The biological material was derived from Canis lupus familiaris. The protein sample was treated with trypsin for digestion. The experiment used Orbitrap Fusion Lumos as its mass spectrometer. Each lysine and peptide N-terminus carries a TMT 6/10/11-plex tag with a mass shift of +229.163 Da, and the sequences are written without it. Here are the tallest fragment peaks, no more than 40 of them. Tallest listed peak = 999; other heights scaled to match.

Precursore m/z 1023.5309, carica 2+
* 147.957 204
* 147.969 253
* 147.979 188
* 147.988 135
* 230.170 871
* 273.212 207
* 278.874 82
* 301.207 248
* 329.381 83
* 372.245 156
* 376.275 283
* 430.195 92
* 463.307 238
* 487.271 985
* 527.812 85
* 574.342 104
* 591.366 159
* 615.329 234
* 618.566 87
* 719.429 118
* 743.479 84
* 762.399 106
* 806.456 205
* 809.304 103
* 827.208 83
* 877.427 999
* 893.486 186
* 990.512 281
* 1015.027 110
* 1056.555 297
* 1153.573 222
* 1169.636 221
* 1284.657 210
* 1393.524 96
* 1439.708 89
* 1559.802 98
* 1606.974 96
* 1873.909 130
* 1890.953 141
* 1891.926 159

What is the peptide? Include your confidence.
AADQFDIYSSQQSK
Assignment confidence: 99%
Other contenders: -

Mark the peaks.
230.170 whole tag, 273.212 a_1, 301.207 b_1, 372.245 b_2, 376.275 y_1, 463.307 y_2, 487.271 b_3, 574.342 y_3-NH3, 591.366 y_3, 615.329 b_4, 719.429 y_4, 762.399 b_5, 806.456 y_5, 877.427 b_6, 893.486 y_6, 990.512 b_7, 1015.027 precursor-NH3++, 1056.555 y_7, 1153.573 b_8, 1169.636 y_8, 1284.657 y_9, 1559.802 y_11

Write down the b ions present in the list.
b1, b2, b3, b4, b5, b6, b7 and b8.

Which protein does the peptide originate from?
CE024 protein (C11H5orf24, A0A8P0PI42), residues 37 to 50; the same sequence is also encoded elsewhere (other genes: 1).